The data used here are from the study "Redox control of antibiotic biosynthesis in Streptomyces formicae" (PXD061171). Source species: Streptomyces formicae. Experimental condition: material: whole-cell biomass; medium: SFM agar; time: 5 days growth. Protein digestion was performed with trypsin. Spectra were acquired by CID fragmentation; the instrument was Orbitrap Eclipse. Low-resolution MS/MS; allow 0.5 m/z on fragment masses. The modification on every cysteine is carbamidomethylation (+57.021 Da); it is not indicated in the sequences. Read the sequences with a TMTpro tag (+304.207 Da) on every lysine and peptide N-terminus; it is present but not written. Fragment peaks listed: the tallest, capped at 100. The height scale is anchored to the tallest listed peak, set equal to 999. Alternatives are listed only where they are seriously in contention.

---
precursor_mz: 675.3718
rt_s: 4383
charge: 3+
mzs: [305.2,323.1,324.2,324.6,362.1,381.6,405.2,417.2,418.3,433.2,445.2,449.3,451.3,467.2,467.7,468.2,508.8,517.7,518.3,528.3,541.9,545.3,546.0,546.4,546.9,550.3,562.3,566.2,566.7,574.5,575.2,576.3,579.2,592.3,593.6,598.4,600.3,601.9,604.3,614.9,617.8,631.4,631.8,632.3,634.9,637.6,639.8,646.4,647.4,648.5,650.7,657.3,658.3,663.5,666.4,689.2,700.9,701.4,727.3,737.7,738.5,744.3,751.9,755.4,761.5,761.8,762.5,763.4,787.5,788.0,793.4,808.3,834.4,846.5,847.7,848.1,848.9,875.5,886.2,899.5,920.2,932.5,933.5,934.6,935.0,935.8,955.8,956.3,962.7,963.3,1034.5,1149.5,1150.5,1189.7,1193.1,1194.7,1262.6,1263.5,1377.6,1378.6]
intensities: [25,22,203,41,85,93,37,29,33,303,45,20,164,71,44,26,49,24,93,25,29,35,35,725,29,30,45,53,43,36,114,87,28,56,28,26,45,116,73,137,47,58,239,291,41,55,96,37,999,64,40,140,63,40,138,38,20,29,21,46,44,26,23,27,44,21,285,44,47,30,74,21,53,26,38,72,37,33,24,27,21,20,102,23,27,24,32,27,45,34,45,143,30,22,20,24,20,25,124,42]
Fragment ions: y1 +K (451.3) | y2 +V (550.3) | y3 +P (647.4) | y3^2+ (324.2) | y4 +D (762.5) | y4^2+ (381.6) | y5 +I (875.5) | y7^2+ +TD (546.4) | b1 +I (418.3) | b5 (834.4) | b6 +V (933.5) | b7 +T (1034.5) | b8 +D (1149.5) | b8^2+ (575.2) | b9 +I (1262.6) | b9^2+ (631.8) | b10 +D (1377.6) | y1-H2O (433.2) | b4-H2O (701.4) | y3 M+1 (648.5) | y4 M+1 (763.4) | b6 M+1 (934.6) | b8 M+1 (1150.5) | b10 M+1 (1378.6)
Peptide: IDGEDVTDIDPVK (very strong, 99%)
Modified residues: only the fixed ones | Molecular formula: C76[13C]14H148N16[15N]4O31 | Monoisotopic mass: 2023.0970 Da | Intensity explained: 52% | Bonds covered: 9 of 12 | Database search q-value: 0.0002 | Protein match: ABC-type quaternary amine transporter (KY5_3073, A0A291Q8P9) | Precursor neutral mass: 2023.094 Da